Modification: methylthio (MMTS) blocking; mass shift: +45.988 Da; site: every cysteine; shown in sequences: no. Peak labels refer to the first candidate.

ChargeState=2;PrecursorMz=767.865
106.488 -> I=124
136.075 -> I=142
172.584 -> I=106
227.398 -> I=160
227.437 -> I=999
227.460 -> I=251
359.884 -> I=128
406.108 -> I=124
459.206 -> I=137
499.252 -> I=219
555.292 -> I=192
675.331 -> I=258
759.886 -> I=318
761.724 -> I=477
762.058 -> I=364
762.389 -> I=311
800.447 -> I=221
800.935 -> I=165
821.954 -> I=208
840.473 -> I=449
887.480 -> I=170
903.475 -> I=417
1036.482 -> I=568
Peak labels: y10 = 1036.482, y7 = 675.331, b5 = 499.252, y9 = 887.480
Putative peptide: GDINVCIVGDPSTAK
Certainty: 0.60
Competing matches: none found
Neutral mass: 1533.715 Da

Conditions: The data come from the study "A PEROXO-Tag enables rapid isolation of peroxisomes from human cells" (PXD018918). Biological source: Homo sapiens. Experimental condition: strain: HEK293T; material: whole-cell lysate; extract: none (whole-cell digest); pool: Control-PEROXO and HA-PEROXO cells combined, high pH fractionated. Peptides were generated by digestion with trypsin. Measured on Q Exactive HF-X.